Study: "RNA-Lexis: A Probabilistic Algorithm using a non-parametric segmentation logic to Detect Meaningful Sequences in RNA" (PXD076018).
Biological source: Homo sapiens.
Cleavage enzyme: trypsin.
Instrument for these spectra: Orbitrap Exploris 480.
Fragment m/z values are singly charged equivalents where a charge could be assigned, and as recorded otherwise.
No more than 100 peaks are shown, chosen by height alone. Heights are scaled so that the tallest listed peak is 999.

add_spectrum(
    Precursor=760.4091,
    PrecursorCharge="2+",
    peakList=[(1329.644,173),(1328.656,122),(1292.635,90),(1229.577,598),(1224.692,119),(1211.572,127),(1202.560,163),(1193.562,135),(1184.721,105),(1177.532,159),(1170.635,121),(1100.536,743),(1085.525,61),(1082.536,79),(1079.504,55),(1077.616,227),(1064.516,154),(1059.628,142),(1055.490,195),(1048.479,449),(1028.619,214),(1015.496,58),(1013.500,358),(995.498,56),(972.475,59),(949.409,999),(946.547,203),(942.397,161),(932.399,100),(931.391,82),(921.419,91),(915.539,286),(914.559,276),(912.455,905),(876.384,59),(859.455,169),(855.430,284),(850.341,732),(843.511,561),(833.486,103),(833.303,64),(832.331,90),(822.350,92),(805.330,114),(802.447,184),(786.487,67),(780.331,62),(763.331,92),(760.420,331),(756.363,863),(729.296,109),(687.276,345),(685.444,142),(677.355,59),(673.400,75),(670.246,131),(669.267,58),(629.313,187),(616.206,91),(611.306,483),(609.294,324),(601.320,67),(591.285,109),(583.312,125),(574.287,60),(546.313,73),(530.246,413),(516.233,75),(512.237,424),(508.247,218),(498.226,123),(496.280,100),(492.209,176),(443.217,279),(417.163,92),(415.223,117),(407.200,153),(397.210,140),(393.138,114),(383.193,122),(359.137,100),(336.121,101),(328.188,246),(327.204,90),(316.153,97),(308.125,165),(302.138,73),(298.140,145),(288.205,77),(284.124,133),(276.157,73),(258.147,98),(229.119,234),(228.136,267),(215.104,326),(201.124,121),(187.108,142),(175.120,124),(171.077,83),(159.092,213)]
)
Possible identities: {"(cam)-DYGVLLEGSGLALR": 0.35}
Neutral mass: 1518.804 Da
Fragment assignments:
175.120 y1
288.205 y2
308.125 a2
336.121 b2
393.138 b3
492.209 b4
673.400 y7
802.447 y8
915.539 y9
1028.619 y10
1048.479 b10
1184.721 y12